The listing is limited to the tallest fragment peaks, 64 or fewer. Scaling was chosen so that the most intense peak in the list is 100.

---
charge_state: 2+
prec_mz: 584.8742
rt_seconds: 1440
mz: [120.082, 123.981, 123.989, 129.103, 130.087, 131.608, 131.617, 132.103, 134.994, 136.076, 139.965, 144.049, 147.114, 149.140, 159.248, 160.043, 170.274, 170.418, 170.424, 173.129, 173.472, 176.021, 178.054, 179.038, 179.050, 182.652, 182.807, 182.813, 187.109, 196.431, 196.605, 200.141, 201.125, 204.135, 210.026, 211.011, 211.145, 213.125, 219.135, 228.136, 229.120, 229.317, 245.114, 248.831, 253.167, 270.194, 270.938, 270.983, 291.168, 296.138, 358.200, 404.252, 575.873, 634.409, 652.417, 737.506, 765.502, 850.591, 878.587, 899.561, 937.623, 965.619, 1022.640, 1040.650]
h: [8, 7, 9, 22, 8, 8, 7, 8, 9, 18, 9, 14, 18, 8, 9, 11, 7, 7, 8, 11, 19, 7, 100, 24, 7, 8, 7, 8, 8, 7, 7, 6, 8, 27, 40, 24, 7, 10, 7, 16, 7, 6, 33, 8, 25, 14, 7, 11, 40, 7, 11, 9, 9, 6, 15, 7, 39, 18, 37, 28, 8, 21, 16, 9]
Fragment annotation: 291.168 = y3, 765.502 = b7, 878.587 = b8, 899.561 = y9, 204.135 = y2, 253.167 = b2-NH3, 129.103 = y1-H2O, 965.619 = b9, 850.591 = a8, 147.114 = y1, 1022.640 = b10, 652.417 = b6, 270.194 = b2, 404.252 = y4, 575.873 = prec-H2O²⁺, 130.087 = y1-NH3, 937.623 = a9, 187.109 = y2-NH3, 737.506 = a7, 634.409 = b6-H2O
Top candidate: LRPALTLLSGK, secure, 99%
Mods: none
Theoretical neutral mass: 1167.7339 Da
Mass error: -0.1 ppm
Bonds covered: 6 of 10
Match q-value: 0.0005
Protein's organism: Kuenenia stuttgartiensis
Observed mass: 1167.734 Da
Order taken from the database: L1-R2, P3-T6

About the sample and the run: The sample originates from Candidatus Kuenenia stuttgartensis. Experimental condition: run type: fraction series; strain: CSTR1; material: cell extract; extract: size exclusion fraction F17 (0.5 mL); fraction: F17. Enzyme: trypsin. Spectra from Orbitrap Fusion, fragmentation method HCD.